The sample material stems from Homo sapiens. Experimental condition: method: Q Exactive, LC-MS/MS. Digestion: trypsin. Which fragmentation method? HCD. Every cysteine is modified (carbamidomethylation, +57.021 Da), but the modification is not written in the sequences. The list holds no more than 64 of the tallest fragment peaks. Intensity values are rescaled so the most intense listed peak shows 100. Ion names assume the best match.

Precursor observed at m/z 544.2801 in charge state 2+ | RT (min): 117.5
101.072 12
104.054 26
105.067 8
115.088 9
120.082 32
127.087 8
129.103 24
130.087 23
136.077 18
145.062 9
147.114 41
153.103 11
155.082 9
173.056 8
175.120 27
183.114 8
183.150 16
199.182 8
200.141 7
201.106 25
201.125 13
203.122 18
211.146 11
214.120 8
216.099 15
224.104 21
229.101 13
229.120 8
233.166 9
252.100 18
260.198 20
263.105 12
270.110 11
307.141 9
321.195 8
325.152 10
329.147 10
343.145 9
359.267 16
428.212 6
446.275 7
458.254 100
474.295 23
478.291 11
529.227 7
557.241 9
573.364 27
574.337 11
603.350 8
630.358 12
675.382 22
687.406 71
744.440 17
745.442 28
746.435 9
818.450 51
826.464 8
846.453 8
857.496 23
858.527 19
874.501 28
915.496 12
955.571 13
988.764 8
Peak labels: 104.054 is immonium M, 127.087 is int. GP-CO, 129.103 is y1-H2O+, 130.087 is y1-NH3+, 145.062 is a2+, 147.114 is y1+, 155.082 is int. GP, 173.056 is b2+, 201.106 is int. PM-CO, 214.120 is int. NV, 229.101 is int. PM, 252.100 is b3-H2O+, 260.198 is y2+, 270.110 is b3+, 329.147 is int. NVD, 343.145 is int. PMN, 359.267 is y3+, 458.254 is y8++, 474.295 is y4+, 557.241 is int. PMNVD, 573.364 is y5+, 687.406 is y6+, 818.450 is y7+, 915.496 is y8+
Peptide candidates: {"N(deam)GPMNVDVLK": "99%"}
Error: +7.1 ppm
Share of listed intensity explained: 52%
Protein: Golgin subfamily A member 4 (GOLGA4, Q13439)
Protein positions: 237-246
Protein's organism: Homo sapiens
Order not shown by the fragments: N1-G2